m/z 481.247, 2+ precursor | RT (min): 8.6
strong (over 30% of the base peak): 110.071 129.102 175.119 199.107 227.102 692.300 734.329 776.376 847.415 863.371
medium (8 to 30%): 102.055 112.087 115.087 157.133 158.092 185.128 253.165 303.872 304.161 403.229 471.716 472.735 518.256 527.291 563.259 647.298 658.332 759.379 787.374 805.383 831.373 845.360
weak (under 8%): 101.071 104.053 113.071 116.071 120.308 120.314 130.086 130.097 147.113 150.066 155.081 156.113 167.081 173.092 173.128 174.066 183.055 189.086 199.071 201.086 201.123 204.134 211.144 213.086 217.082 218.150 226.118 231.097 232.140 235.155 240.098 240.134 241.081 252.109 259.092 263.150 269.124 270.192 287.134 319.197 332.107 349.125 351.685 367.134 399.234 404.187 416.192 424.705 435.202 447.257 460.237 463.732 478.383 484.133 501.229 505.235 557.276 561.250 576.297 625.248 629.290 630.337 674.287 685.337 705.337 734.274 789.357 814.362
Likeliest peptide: LREQMER
Confidence: almost certain
Modified residues: none; Chemical formula: C38H68N14O13S; Calculated monoisotopic mass: 960.4811 Da; Protein's organism: Homo sapiens; Measured neutral mass: 960.479 Da
Peaks accounted for: 101.07 (imm(Q)), 102.06 (imm(E)), 104.05 (imm(M)), 112.09 (imm(R-NH3)), 158.09 (y1-NH3), 175.12 (y1), 253.17 (b2-NH3), 270.19 (b2), 287.13 (y2-NH3), 304.16 (y2), 399.23 (b3), 416.19 (y6-NH3++), 424.71 (y6++), 435.20 (y3), 472.74 (prec-NH3++), 527.29 (b4), 563.26 (y4), 630.34 (a5), 658.33 (b5), 674.29 (y5-H2O), 692.30 (y5), 759.38 (a6), 787.37 (b6), 831.37 (y6-NH3)

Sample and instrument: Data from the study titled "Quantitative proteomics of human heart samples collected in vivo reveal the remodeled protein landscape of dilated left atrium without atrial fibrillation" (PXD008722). The sample originates from Homo sapiens. The peptides come from proteins digested with trypsin. Instrument and fragmentation method: Q Exactive, HCD.